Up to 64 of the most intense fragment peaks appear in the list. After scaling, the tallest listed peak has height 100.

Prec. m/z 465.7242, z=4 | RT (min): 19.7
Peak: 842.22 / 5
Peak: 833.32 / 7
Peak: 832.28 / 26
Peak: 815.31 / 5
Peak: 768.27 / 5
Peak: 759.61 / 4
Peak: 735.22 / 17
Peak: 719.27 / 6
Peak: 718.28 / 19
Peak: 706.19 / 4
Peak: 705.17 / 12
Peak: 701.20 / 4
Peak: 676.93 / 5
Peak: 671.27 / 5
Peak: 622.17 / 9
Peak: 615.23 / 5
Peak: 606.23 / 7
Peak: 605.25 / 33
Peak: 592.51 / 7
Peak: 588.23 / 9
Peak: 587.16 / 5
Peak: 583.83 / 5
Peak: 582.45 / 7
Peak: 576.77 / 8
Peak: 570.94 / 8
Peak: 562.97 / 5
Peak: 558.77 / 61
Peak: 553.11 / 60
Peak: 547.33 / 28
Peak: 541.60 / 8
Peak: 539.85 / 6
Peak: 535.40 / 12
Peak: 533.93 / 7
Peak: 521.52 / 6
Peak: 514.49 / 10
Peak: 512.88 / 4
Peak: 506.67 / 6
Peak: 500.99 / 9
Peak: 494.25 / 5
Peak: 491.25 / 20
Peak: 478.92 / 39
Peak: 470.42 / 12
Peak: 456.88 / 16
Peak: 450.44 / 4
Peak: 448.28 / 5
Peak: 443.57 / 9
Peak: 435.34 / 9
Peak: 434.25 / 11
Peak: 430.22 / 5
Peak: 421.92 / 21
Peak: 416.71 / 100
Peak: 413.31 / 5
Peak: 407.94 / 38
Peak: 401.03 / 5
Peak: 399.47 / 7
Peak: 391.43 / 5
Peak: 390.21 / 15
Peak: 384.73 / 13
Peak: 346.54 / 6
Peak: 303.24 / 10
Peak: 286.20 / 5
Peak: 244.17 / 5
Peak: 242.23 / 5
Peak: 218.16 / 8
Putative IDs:
1) DAGVDRYNHNLNTSQR (0.99)
PTMs: none; Formula: C75H118N28O28; Calculated monoisotopic mass: 1858.8670 Da; Error: +0.4 ppm; Intensity explained: 26%; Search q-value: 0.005; From protein: Biotin synthase (bioB, P53557); Protein positions: 157-172; Taxon: Bacillus subtilis
Peak assignments: b3 (244.17), y2 (303.24), y3 (390.21), y4 (491.25), y14^3 (558.77), y5-17 (588.23), y5 (605.25), y5+i (606.23), y6 (718.28), y6+i (719.27), y7 (832.28), y7+i (833.32)

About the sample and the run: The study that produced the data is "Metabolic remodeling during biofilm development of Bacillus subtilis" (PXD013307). The sample under study is from Bacillus subtilis subsp. subtilis NCIB 3610 = ATCC 6051 = DSM 10. Conditions of this sample: strain: NCIB 3610; material: pellicle biofilm cells; time: 32 h. Cleavage enzyme: trypsin. Peptides were fragmented with HCD. MS2 resolution: low (0.5 m/z tolerance).